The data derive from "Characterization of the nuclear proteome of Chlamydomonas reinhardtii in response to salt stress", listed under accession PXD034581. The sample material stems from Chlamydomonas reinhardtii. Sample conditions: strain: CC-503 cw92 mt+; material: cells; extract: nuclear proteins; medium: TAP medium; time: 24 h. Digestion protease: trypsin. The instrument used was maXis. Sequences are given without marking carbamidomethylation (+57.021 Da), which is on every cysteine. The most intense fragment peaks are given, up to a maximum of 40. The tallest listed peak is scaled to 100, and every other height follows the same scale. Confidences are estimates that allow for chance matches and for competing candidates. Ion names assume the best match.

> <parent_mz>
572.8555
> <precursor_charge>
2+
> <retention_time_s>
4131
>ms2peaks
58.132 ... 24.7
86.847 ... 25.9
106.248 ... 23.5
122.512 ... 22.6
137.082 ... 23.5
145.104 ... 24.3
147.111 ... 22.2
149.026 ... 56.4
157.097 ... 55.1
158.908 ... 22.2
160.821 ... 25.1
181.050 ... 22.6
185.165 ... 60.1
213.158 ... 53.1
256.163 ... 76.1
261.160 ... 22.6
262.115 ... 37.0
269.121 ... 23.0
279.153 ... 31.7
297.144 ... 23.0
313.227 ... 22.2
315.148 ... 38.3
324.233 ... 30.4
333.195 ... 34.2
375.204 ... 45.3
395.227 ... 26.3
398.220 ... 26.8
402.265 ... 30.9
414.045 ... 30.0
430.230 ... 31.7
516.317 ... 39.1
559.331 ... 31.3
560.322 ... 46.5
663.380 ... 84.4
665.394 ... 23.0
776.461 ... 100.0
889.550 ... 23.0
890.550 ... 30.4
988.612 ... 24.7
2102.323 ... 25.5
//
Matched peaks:
y_1+: 147.111
y_4+: 402.265
y_5+: 516.317
y_6+: 663.380
y_7+: 776.461
y_8+: 889.550
y_9+: 988.612
b_2+: 157.097
b_3+: 256.163
Ranked matches: {"GVVLLFNAIAK": "99%"}
Modified residues: none
Elemental formula: C55H93N13O13
Calculated monoisotopic mass: 1143.7016 Da
Precursor mass error: -4.5 ppm
Share of listed intensity explained: 32%
Backbone bonds with an ion: 7 of 10
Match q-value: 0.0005
From protein: RRP15-like protein (CHLRE_02g095850v5, A0A2K3E1Z6)
Residues: 324-334
Protein's organism: Chlamydomonas reinhardtii
Neutral mass: 1143.696 Da
Order taken from the database: G1-V2, A8-A10